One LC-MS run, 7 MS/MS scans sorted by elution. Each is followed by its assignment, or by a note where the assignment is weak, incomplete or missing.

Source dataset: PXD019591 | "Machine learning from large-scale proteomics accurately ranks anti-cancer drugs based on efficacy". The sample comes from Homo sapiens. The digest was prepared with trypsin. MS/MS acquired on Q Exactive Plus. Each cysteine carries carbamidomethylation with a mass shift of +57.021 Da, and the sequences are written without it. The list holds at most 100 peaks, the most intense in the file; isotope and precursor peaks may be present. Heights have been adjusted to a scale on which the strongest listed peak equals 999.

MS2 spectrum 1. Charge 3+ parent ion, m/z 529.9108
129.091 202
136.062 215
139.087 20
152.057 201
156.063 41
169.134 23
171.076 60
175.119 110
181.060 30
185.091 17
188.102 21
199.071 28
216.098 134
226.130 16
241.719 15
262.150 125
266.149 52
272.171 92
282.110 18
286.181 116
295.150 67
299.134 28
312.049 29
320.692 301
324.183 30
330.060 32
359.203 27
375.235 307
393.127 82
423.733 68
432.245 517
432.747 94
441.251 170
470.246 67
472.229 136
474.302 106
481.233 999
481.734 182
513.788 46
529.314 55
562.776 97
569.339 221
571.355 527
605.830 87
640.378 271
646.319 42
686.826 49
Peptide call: TNTM(+15.99)NGSKS(+79.97)PVISR, 0.95
Error: -1.1 ppm; Neutral mass: 1586.711 Da
Fragment ions: y5 (571.355) | y3 (375.235) | y6-H3PO4++ (320.692) | y6-H3PO4 (640.378) | b2 (216.098) | y2 (262.150) | y5++ (286.181) | y1 (175.119) | y4 (474.302) | y10++ (562.776) | y10-H3PO4++ (513.788) | b3-H2O (299.134) | b2-NH3 (199.071) | a2 (188.102)

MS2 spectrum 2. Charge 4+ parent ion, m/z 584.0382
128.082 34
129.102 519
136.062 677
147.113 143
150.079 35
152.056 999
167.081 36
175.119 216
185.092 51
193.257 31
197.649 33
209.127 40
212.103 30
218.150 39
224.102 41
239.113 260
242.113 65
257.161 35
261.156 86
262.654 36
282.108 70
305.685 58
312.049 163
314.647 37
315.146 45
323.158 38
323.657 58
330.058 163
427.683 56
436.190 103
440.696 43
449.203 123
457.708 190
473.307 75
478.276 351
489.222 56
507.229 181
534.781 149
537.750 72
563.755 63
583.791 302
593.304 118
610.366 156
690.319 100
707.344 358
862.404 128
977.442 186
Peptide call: KPSGLNGEASKS(+79.97)QEMVHLVNK, 0.25; or KPSGLNGEAS(+79.97)KSQEMVHLVNK, 0.25; or KPS(+79.97)GLNGEASKSQEMVHLVNK, 0.10
Neutral mass: 2332.124 Da
Fragment ions (top candidate): y1-H2O (129.102) | y5 (610.366) | y1 (147.113) | y2 (261.156) | y4 (473.307) | y5++ (305.685) | b2-NH3 (209.127)

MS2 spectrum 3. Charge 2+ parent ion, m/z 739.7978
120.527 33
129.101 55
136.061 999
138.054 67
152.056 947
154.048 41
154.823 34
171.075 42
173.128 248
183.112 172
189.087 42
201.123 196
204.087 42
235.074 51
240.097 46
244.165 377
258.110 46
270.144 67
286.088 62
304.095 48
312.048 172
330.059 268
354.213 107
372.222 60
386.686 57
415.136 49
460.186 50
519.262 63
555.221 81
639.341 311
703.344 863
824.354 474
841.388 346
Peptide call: VTSSM(+15.99)SS(+79.97)PSM(+15.99)QPK, 0.80; or VTSSM(+15.99)S(+79.97)SPSM(+15.99)QPK, 0.10
Neutral mass: 1477.581 Da
Fragment ions (top candidate): y6 (703.344) | y2 (244.165) | y6-CH4SO (639.341) | a2 (173.128) | b2 (201.123) | b2-H2O (183.112) | y3-H2O (354.213) | b3-H2O (270.144) | y4 (519.262) | y3 (372.222) | y7-H3PO4++ (386.686) | y1-H2O (129.101) | internal-PSM(+15.99)Q (460.186)

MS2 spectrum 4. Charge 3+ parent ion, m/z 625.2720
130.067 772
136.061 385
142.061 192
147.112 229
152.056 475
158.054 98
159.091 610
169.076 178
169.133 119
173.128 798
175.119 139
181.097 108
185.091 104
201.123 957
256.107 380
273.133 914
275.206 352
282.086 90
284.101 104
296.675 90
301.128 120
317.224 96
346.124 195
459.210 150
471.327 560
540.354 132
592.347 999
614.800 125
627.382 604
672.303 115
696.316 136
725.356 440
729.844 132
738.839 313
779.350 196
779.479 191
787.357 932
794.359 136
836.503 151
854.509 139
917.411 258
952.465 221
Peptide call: NWTEDM(+15.99)EGGISS(+79.97)PVKK, 0.95
Error: -1.2 ppm; Neutral mass: 1872.794 Da
Fragment ions: a2 (273.133) | immonium W (159.091) | y6-H3PO4 (627.382) | y4 (471.327) | y6 (725.356) | y2 (275.206) | y1 (147.112) | internal-TED (346.124) | y9-H3PO4 (854.509) | y5-H3PO4 (540.354) | b2 (301.128) | y12++ (672.303) | b2-NH3 (284.101)

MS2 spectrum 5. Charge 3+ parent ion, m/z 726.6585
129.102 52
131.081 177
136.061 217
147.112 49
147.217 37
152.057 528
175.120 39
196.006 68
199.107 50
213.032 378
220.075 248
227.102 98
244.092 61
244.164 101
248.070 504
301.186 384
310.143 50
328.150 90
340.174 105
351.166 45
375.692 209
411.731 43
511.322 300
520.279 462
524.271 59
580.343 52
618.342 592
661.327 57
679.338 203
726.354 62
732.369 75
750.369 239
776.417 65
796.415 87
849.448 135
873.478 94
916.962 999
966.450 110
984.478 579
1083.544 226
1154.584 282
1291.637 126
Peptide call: SCPETLTHAVGMSES(+79.97)PIGPK, 0.80; or SCPETLTHAVGMS(+79.97)ESPIGPK, 0.15
Neutral mass: 2176.954 Da
Fragment ions (top candidate): y18-H3PO4++ (916.962) | y10-H3PO4 (984.478) | b2 (248.070) | y3 (301.186) | y5 (511.322) | y12-H3PO4 (1154.584) | a2 (220.075) | y11-H3PO4 (1083.544) | internal-PETLTH (679.338) | y13-H3PO4 (1291.637) | y2 (244.164) | internal-PE (227.102) | internal-PET (328.150) | y8-H3PO4 (796.415) | y1-H2O (129.102) | y6-H3PO4 (580.343) | internal-PE-CO (199.107) | y1 (147.112)

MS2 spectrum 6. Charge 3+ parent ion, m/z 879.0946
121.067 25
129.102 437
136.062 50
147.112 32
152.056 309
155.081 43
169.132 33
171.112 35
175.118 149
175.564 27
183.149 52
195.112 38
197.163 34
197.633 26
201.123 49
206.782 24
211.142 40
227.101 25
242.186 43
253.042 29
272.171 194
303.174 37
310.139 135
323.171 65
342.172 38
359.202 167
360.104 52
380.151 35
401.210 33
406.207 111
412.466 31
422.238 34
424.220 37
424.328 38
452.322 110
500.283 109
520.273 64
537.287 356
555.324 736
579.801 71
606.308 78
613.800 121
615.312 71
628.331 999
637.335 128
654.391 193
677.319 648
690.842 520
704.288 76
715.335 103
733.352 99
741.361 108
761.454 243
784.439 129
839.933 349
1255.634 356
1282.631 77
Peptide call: KIPIPET(+79.97)PPQTPPQVLDS(+79.97)PHQR, 0.90
Error: +0.4 ppm; Neutral mass: 2634.262 Da
Fragment ions: y11-H3PO4++ (628.331) | y11++ (677.319) | y4 (537.287) | y11-H3PO4 (1255.634) | y15-H3PO4++ (839.933) | b7-H3PO4 (761.454) | y1 (175.118) | b4 (452.322) | y5-H3PO4 (606.308) | b11 (1282.631) | y5 (704.288) | y10-H3PO4++ (579.801) | internal-PPQ (323.171) | internal-IP-CO (183.149) | b2 (242.186) | internal-IP (211.142) | internal-PP (195.112) | a4 (424.328) | y2 (303.174) | internal-PPQT (424.220) | internal-PPQV (422.238) | internal-PE (227.101)

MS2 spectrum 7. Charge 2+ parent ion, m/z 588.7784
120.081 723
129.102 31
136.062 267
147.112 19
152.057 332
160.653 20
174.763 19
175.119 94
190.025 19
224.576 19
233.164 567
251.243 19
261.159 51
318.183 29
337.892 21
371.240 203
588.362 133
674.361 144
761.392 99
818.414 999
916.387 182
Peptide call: no confident match
Neutral mass: 1175.542 Da